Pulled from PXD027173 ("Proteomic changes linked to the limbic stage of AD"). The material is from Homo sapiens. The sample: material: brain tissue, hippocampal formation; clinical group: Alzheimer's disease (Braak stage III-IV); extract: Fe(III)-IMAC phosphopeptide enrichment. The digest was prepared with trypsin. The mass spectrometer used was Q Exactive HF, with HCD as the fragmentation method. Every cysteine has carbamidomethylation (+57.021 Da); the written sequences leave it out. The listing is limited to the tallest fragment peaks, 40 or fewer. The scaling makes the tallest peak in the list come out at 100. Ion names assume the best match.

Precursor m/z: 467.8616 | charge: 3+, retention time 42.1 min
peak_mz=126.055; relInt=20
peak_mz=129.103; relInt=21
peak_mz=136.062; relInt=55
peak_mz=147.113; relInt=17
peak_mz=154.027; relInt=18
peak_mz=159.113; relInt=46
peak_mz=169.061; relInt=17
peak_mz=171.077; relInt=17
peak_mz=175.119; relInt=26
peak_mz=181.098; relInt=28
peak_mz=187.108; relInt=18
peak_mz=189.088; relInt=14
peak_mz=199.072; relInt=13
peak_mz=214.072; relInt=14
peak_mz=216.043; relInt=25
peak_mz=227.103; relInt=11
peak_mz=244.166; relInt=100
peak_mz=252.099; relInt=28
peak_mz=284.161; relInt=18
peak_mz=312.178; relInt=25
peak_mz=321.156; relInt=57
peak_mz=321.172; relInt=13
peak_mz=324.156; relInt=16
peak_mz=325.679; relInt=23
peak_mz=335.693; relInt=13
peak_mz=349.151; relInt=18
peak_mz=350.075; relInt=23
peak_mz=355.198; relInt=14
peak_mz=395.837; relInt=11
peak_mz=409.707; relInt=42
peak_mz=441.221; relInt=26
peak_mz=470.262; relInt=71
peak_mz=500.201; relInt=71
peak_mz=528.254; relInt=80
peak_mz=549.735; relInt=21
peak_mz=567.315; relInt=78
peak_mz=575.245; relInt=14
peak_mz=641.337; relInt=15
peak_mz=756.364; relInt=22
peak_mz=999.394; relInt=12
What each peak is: y1 (175.119) | y2 (312.178) | y3 (441.221) | y4 (528.254) | y5 (641.337) | y5++ (321.172) | y6 (756.364) | y7 (999.394) | y7++ (500.201) | y8++ (549.735) | y9+++ (395.837) | b2-H2O (199.072) | a2 (189.088) | imm(Y(ph)) (216.043)
ID: ESSVY(ph)DISEHR
Conf.: 99%
Calculated mass: 1400.5609 Da
Precursor mass error: +1.4 ppm
Share of listed intensity explained: 32%
Backbone bonds with an ion: 9 of 10
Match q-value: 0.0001
Source protein: Glutamate receptor ionotropic, NMDA 2B (GRIN2B, Q13224)
Organism: Homo sapiens
Measured neutral mass: 1400.563 Da